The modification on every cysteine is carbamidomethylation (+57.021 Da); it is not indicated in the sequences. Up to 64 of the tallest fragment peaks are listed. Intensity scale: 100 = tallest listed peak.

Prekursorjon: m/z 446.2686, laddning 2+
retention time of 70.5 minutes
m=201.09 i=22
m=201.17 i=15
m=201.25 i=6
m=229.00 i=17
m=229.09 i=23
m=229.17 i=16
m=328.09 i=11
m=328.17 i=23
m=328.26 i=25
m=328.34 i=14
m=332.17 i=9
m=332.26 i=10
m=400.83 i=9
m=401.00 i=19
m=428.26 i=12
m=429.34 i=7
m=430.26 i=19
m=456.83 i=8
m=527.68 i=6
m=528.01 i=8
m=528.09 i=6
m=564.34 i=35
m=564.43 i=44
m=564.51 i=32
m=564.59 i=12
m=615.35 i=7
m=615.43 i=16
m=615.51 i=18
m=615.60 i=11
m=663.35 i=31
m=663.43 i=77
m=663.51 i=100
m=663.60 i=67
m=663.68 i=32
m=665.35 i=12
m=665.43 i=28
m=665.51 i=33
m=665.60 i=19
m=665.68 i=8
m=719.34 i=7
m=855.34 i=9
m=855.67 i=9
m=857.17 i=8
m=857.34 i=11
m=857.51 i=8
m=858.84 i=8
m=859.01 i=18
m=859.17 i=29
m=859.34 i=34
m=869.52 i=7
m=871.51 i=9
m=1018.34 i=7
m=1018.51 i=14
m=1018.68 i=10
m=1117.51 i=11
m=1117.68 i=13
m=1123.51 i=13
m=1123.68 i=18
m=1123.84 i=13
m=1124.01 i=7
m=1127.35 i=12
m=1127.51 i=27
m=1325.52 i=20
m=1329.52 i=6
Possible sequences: not identified

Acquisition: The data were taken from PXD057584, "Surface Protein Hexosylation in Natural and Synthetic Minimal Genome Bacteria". The study covers Mycoplasmoides genitalium G37 and Mycoplasma mycoides subsp. capri str. GM12. Peptides were produced with trypsin as the protease. Instrument for these spectra: LTQ Orbitrap Velos Pro. MS2 resolution: low (0.5 m/z tolerance).